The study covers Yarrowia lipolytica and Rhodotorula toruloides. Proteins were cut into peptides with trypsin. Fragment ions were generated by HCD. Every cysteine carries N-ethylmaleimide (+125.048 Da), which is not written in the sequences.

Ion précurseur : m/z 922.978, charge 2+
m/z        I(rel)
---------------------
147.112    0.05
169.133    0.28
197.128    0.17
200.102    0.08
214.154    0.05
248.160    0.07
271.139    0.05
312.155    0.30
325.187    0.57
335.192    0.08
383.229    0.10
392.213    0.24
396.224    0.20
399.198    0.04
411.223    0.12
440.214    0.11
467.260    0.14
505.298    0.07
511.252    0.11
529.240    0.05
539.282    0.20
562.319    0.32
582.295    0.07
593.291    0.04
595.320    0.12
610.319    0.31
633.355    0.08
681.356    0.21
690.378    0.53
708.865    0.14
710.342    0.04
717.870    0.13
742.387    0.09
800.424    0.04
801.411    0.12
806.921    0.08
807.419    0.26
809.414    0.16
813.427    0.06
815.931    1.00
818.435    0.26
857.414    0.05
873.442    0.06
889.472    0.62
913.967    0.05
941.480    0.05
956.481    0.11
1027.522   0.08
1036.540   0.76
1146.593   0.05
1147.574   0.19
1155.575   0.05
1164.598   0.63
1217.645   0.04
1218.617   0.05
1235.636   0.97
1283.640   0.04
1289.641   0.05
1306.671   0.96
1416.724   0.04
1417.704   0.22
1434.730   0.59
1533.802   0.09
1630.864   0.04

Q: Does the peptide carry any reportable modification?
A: None to report.

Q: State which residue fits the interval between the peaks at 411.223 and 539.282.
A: Difference 128.059, in line with glutamine (Q) (residue mass 128.059).

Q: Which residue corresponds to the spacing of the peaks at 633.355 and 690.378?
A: Measured gap 57.023 versus residue mass 57.021: a match to glycine (G).

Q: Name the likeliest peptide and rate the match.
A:
* VDPVQAAQFAQGAGLGSTK (prob. 0.99)

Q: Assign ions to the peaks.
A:
m/z 147.112: y1
m/z 169.133: int. PV-CO
m/z 197.128: int. PV
m/z 200.102: int. QA
m/z 248.160: y2
m/z 271.139: int. QAA
m/z 312.155: b3
m/z 325.187: int. PVQ
m/z 335.192: y3
m/z 383.229: a4
m/z 392.213: y4
m/z 396.224: int. PVQA
m/z 399.198: int. QAAQ
m/z 411.223: b4
m/z 440.214: int. DPVQ
m/z 467.260: int. PVQAA
m/z 505.298: y5
m/z 539.282: b5
m/z 562.319: y6
m/z 593.291: b6-NH3
m/z 595.320: int. PVQAAQ
m/z 610.319: b6
m/z 633.355: y7
m/z 681.356: b7
m/z 690.378: y8
m/z 708.865: y15-H2O²⁺
m/z 717.870: y15²⁺
m/z 800.424: y9-H2O
m/z 801.411: y9-NH3
m/z 806.921: y17-H2O²⁺
m/z 807.419: y17-NH3²⁺
m/z 809.414: b8
m/z 815.931: y17²⁺
m/z 818.435: y9
m/z 873.442: y18²⁺
m/z 889.472: y10
m/z 913.967: precursor-H2O²⁺
m/z 956.481: b9
m/z 1027.522: b10
m/z 1036.540: y11
m/z 1146.593: y12-H2O
m/z 1147.574: y12-NH3
m/z 1155.575: b11
m/z 1164.598: y12
m/z 1218.617: y13-NH3
m/z 1235.636: y13
m/z 1283.640: b13
m/z 1289.641: y14-NH3
m/z 1306.671: y14
m/z 1416.724: y15-H2O
m/z 1417.704: y15-NH3
m/z 1434.730: y15
m/z 1533.802: y16
m/z 1630.864: y17

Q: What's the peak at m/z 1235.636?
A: m/z 1235.636 is identified as y13, representing the last 13 residues (AQFAQGAGLGSTK), charge 1+.

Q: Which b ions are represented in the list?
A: b3, b4, b5, b6, b7, b8, b9, b10, b11 and b13.